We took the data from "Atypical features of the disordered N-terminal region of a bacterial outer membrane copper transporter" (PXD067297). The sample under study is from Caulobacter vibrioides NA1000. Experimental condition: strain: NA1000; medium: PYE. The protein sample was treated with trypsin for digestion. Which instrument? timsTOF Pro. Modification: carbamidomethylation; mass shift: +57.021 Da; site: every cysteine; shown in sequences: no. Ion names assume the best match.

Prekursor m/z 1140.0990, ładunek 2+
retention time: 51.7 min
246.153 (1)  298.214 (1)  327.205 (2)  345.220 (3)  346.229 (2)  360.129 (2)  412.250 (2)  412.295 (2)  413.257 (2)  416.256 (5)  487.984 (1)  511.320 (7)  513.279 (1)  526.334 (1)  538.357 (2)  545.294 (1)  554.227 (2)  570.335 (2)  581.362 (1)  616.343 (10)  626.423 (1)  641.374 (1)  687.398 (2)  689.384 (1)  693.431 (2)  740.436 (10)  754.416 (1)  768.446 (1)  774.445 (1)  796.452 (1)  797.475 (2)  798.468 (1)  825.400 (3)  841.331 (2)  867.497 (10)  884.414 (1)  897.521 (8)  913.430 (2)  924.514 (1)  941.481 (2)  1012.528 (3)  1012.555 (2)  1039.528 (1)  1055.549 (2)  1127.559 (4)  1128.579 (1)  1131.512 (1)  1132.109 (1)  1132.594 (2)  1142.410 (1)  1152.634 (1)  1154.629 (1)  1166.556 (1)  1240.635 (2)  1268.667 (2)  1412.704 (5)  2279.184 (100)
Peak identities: 246.153 is y2; 298.214 is AIL internal; 327.205 is b4; 345.220 is y3; 416.256 is y4; 511.320 is b6; 545.294 is y5; 616.343 is y6; 796.452 is b9; 867.497 is b10; 897.521 is y9; 924.514 is b11; 941.481 is y19²⁺; 1012.555 is y10; 1039.528 is b12; 1127.559 is y11; 1152.634 is b13; 1240.635 is y12; 1412.704 is y14; 2279.184 is precursor
Candidate sequences:
1) AVGVAILDGAGDLDDPIAAEAVAR [high]
Modifications: none; Formula: C98H163N27O35; Theoretical neutral mass: 2278.1805 Da; Share of listed intensity explained: 72%; Bonds covered: 15 of 23; Neutral mass: 2278.183 Da; Residues whose order the peaks leave open: A1-V4, L7-G9, P16-A18, A23-R24